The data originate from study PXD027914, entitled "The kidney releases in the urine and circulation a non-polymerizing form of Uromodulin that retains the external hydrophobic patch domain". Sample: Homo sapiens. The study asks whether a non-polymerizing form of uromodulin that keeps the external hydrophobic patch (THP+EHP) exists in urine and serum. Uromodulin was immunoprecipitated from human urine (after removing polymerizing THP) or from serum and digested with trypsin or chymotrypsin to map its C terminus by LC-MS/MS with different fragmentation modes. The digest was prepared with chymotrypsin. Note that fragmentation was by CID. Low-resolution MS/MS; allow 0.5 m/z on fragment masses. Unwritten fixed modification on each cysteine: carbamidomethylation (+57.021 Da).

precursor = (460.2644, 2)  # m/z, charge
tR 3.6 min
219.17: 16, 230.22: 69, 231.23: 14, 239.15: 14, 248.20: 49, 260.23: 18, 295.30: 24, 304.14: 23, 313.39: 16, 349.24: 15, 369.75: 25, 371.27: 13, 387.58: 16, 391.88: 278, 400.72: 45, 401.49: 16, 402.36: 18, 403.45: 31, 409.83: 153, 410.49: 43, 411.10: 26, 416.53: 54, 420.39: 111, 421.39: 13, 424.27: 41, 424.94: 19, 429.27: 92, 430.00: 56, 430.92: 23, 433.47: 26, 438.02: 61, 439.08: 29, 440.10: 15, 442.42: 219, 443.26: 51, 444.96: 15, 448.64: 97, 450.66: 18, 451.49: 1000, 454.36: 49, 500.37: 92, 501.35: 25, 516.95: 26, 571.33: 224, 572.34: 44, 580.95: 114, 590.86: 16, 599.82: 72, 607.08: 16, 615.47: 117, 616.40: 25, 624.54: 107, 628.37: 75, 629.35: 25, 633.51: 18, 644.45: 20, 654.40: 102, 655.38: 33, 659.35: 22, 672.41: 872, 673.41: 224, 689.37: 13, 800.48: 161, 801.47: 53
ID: RITEATKT [high, 99%]
Calculated monoisotopic mass: 918.5134 Da; Precursor mass error: +0.9 ppm; Bond coverage: 4 of 7; Protein match: Kininogen-1 (KNG1, P01042); Species: Homo sapiens; Measured neutral mass: 918.514 Da; Peptide ends: one end was not made by the enzyme; Order not fixed by the main ion series: R1-E4
Assigned peaks: y2-H2O at 230.22; y2 at 248.20; y4 at 420.39; y4+i at 421.39; precursor-H2O^2 at 451.49; b4 at 500.37; b4+i at 501.35; b5 at 571.33; b5+i at 572.34; b6-H2O at 654.40; b6 at 672.41; b6+i at 673.41; b7 at 800.48; b7+i at 801.47